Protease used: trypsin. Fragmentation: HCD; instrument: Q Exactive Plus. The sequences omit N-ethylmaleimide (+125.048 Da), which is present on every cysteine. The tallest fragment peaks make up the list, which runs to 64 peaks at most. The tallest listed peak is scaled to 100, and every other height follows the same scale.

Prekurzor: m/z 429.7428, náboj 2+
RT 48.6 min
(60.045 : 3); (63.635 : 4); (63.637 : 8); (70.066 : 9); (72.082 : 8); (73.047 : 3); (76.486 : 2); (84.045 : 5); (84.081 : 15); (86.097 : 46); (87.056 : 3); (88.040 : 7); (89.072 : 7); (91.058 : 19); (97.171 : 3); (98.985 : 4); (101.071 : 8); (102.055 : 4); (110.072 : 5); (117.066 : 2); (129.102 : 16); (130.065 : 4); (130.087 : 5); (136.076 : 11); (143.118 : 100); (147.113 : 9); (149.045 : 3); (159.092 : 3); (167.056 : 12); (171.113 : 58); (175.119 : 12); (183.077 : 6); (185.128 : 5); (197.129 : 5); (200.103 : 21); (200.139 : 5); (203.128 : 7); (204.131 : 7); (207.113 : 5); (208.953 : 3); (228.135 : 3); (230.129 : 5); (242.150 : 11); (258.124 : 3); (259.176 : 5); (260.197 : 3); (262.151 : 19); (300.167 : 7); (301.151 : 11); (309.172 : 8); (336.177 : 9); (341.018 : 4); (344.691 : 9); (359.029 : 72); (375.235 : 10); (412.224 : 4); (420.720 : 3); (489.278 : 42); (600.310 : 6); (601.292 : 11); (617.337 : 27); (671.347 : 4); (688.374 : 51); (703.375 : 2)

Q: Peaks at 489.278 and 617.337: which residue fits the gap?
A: It works out to 128.059, which fits glutamine (Q) (residue mass 128.059).

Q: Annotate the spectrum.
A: 60.045 = imm(S) | 84.045 = imm(Q-NH3) | 86.097 = imm(L/I) | 87.056 = imm(N) | 101.071 = imm(Q) | 143.118 = a2 | 171.113 = b2 | 175.119 = y1 | 185.128 = internal LA | 200.103 = internal AQ | 200.139 = internal NI-CO | 228.135 = internal NI | 242.150 = b3 | 262.151 = y2 | 300.167 = y5-H2O(2+) | 309.172 = y5(2+) | 336.177 = y6-NH3(2+) | 344.691 = y6(2+) | 375.235 = y3 | 489.278 = y4 | 600.310 = y5-NH3 | 617.337 = y5 | 671.347 = y6-NH3 | 688.374 = y6

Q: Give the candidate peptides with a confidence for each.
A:
#1 GLAQNISR (confident, 99%)